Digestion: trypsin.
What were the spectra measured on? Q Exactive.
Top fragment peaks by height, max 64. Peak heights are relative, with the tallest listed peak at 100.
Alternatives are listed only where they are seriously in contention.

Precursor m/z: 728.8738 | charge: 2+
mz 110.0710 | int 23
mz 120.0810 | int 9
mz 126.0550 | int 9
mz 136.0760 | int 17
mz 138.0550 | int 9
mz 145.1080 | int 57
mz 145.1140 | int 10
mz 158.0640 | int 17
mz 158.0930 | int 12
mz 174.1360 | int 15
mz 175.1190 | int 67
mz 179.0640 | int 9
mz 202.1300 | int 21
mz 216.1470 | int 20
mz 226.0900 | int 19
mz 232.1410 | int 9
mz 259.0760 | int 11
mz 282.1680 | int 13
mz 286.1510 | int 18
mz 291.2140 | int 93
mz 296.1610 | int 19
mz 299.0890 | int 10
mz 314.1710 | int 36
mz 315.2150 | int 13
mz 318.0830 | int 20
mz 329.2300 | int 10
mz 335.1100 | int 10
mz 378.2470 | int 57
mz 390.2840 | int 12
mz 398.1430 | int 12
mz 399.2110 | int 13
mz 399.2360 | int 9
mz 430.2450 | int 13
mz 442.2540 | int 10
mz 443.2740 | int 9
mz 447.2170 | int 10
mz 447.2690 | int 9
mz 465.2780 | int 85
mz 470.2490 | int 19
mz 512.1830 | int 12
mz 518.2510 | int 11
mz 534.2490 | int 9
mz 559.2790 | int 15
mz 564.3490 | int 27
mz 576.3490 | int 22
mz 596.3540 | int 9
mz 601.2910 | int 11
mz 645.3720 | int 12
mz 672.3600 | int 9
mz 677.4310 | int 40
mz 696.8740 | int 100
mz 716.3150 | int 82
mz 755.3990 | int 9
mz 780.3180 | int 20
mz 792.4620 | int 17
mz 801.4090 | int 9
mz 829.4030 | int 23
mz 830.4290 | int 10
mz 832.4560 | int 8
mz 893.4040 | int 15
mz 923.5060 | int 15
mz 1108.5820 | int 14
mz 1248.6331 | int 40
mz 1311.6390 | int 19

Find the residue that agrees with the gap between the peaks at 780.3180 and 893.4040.
The gap is 113.0860, which matches leucine or isoleucine (L/I), residue mass 113.0841.

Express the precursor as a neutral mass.
From (m/z − 1.00728) × 2 we get 1455.733 Da.

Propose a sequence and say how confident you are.
(itraq4)-GM(ox)GGAMDLVSSK(itraq4), high, 85%; or (itraq4)-GMGGAM(ox)DLVSSK(itraq4), very low, 10%
Localization is not certain.

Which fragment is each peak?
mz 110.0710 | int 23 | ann unknown
mz 120.0810 | int 9 | ann unknown
mz 126.0550 | int 9 | ann unknown
mz 136.0760 | int 17 | ann unknown
mz 138.0550 | int 9 | ann unknown
mz 145.1080 | int 57 | ann tag ion
mz 145.1140 | int 10 | ann unknown
mz 158.0640 | int 17 | ann unknown
mz 158.0930 | int 12 | ann unknown
mz 174.1360 | int 15 | ann a1
mz 175.1190 | int 67 | ann unknown
mz 179.0640 | int 9 | ann unknown
mz 202.1300 | int 21 | ann b1
mz 216.1470 | int 20 | ann unknown
mz 226.0900 | int 19 | ann unknown
mz 232.1410 | int 9 | ann unknown
mz 259.0760 | int 11 | ann unknown
mz 282.1680 | int 13 | ann unknown
mz 286.1510 | int 18 | ann unknown
mz 291.2140 | int 93 | ann y1
mz 296.1610 | int 19 | ann unknown
mz 299.0890 | int 10 | ann unknown
mz 314.1710 | int 36 | ann unknown
mz 315.2150 | int 13 | ann unknown
mz 318.0830 | int 20 | ann unknown
mz 329.2300 | int 10 | ann unknown
mz 335.1100 | int 10 | ann unknown
mz 378.2470 | int 57 | ann y2
mz 390.2840 | int 12 | ann unknown
mz 398.1430 | int 12 | ann unknown
mz 399.2110 | int 13 | ann b4-CH4SO
mz 399.2360 | int 9 | ann unknown
mz 430.2450 | int 13 | ann unknown
mz 442.2540 | int 10 | ann unknown
mz 443.2740 | int 9 | ann unknown
mz 447.2170 | int 10 | ann unknown
mz 447.2690 | int 9 | ann y3-H2O
mz 465.2780 | int 85 | ann y3
mz 470.2490 | int 19 | ann b5-CH4SO
mz 512.1830 | int 12 | ann unknown
mz 518.2510 | int 11 | ann unknown
mz 534.2490 | int 9 | ann b5
mz 559.2790 | int 15 | ann unknown
mz 564.3490 | int 27 | ann y4
mz 576.3490 | int 22 | ann unknown
mz 596.3540 | int 9 | ann unknown
mz 601.2910 | int 11 | ann b6-CH4SO
mz 645.3720 | int 12 | ann unknown
mz 672.3600 | int 9 | ann unknown
mz 677.4310 | int 40 | ann y5
mz 696.8740 | int 100 | ann precursor-CH4SO^2
mz 716.3150 | int 82 | ann b7-CH4SO
mz 755.3990 | int 9 | ann unknown
mz 780.3180 | int 20 | ann b7
mz 792.4620 | int 17 | ann y6
mz 801.4090 | int 9 | ann unknown
mz 829.4030 | int 23 | ann b8-CH4SO
mz 830.4290 | int 10 | ann unknown
mz 832.4560 | int 8 | ann unknown
mz 893.4040 | int 15 | ann b8
mz 923.5060 | int 15 | ann y7
mz 1108.5820 | int 14 | ann y10
mz 1248.6331 | int 40 | ann unknown
mz 1311.6390 | int 19 | ann unknown